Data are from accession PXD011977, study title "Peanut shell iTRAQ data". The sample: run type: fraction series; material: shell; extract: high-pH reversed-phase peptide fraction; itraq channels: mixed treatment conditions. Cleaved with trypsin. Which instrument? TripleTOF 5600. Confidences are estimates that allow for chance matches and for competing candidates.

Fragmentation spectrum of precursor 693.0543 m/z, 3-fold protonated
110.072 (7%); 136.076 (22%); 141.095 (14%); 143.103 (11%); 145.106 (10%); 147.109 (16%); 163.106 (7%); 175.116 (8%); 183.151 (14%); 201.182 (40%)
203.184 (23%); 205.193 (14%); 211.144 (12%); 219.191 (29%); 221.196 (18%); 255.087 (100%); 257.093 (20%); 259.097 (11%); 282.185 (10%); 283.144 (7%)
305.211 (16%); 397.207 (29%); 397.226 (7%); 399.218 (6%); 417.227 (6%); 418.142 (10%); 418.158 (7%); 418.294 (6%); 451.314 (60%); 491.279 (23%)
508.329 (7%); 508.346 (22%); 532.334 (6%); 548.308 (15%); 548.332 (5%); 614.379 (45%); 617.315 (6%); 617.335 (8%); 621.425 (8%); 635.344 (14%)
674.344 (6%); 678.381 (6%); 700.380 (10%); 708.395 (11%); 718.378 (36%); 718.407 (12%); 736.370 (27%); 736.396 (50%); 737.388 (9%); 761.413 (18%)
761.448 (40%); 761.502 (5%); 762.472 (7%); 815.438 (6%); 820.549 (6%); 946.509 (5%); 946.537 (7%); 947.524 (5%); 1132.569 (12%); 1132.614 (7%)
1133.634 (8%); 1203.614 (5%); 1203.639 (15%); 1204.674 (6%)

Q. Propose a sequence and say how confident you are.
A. {"[iTRAQ8plex]-WGSTPLADAIFYK[iTRAQ8plex]": "high"}

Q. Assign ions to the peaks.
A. 136.076: Y immonium | 305.211: intact tag | 397.207: PLAD internal | 451.314: y1 | 548.308: b2 | 614.379: y2 | 617.335: b3-H2O | 635.344: b3 | 708.395: a4 | 718.378: b4-H2O | 736.396: b4 | 761.448: y3 | 815.438: b5-H2O | 946.537: b6 | 1132.614: b8 | 1203.639: b9

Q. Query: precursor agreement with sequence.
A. m/z (calc) = 693.0575; error = -4.6 ppm.

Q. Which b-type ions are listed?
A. b2, b3, b4, b6, b8 and b9.

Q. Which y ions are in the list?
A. y1, y2 and y3.